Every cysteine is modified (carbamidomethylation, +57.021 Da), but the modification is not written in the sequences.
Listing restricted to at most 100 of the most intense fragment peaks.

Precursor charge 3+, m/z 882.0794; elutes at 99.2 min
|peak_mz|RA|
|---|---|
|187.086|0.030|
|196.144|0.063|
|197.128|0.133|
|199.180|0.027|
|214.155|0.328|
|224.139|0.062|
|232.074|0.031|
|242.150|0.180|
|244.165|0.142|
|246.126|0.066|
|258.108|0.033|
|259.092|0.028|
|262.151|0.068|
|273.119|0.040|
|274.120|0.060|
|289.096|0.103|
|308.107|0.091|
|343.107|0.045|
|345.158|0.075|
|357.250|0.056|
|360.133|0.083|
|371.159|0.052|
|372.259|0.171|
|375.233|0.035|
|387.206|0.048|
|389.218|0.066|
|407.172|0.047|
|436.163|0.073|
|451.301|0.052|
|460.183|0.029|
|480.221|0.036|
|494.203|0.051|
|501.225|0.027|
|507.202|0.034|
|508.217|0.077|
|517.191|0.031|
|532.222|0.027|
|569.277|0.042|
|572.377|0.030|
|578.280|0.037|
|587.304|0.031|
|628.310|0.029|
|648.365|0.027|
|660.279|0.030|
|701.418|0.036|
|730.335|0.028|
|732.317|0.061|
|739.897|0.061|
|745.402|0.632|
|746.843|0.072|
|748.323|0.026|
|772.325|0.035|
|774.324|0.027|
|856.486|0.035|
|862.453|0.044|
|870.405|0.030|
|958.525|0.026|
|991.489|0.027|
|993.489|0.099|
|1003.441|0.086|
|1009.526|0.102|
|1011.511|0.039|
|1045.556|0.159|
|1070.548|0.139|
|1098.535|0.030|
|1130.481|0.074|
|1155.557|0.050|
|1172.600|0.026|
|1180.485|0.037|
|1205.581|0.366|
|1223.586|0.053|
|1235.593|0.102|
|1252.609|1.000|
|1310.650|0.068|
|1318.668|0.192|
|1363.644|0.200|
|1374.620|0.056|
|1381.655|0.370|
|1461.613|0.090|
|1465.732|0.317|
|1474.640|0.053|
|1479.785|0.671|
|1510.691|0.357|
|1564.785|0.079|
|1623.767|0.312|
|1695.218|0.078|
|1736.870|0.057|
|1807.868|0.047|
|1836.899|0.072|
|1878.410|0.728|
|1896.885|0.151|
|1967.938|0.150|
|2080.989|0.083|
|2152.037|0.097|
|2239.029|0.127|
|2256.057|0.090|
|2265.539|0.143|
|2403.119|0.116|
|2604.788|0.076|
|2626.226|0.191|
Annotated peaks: 262.151 -> y2, 375.233 -> y3, 745.402 -> y6, 1011.511 -> y8, 1098.535 -> y9, 1155.557 -> y10, 578.280 -> y10++, 1252.609 -> y11, 1381.655 -> y12, 1510.691 -> y13, 1623.767 -> y14, 1736.870 -> y15, 1896.885 -> y16, 1967.938 -> y17, 2256.057 -> y19, 2403.119 -> y20, 242.150 -> b2, 389.218 -> b3, 993.489 -> y8-H2O, 569.277 -> y10-H2O++, 1235.593 -> y11-NH3, 1363.644 -> y12-H2O, 746.843 -> y13-H2O++, 2239.029 -> y19-NH3, 224.139 -> b2-H2O, 532.222 -> b4-NH3, 660.279 -> b5-NH3, 730.335 -> b6-H2O, 1003.441 -> b8-H2O, 1374.620 -> b11-H2O, 214.155 -> a2, 232.074 -> int(AC), 246.126 -> int(CL-CO), 259.092 -> int(EE), 274.120 -> int(CL), 289.096 -> int(CQ), 308.107 -> int(FC), 345.158 -> int(ACL), 360.133 -> int(CQA), 371.159 -> int(EPGS), 387.206 -> int(CLI), 436.163 -> int(FCQ), 507.202 -> int(FCQA), 508.217 -> int(PGSEH)
What it could be:
1. QIFCQACLIEEPGSEHPCLISR (prob. 0.99)
Modified residues: only the fixed ones; Molecular formula: C112H178N32O36S3; Calculated monoisotopic mass: 2643.2244 Da; Error: -3.0 ppm; Share of listed intensity explained: 52%; Observed mass: 2643.216 Da

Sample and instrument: Species sampled: Rattus norvegicus. Peptides were produced with trypsin as the protease. The peptides were measured on Q Exactive.